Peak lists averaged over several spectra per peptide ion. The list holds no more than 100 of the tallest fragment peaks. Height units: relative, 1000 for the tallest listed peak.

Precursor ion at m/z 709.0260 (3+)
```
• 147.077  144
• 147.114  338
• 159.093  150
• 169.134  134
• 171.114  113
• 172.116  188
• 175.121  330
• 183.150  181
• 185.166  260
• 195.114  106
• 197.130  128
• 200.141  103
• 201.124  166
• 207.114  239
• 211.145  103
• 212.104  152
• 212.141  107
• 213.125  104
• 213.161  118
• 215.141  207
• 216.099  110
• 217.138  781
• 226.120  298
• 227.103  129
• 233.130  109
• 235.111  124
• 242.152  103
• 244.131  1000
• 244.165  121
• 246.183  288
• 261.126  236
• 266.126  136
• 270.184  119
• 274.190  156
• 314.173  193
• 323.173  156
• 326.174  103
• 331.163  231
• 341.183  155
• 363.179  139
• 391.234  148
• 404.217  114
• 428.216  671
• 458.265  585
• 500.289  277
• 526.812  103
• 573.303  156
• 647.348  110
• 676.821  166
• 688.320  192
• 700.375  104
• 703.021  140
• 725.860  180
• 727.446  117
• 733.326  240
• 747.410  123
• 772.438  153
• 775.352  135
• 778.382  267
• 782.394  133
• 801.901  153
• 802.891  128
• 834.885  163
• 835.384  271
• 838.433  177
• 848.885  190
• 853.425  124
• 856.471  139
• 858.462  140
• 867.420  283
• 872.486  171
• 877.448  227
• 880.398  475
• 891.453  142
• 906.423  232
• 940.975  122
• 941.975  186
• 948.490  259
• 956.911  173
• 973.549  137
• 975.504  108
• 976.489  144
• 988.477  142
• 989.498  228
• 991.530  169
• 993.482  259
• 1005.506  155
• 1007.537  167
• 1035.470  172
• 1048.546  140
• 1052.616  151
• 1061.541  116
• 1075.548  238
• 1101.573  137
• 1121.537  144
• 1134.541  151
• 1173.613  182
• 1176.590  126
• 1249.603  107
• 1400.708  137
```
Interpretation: MIGPDHKIVVEAFDDPDVK
Probability correct: 99%
Modifications: none
Monoisotopic mass: 2124.0561 Da
Explained intensity: 17%
Protein's organism: Escherichia coli
Peak labels: 147.114 = y1+, 217.138 = a2+, 246.183 = y2+, 458.265 = y4+, 688.320 = y6+, 703.021 = precursor-H2O+++, 835.384 = y7+, 906.423 = y8+, 940.975 = y17++, 1035.470 = y9+, 1134.541 = y10+

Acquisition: This sample is of Escherichia coli origin. Acquired with HCD fragmentation.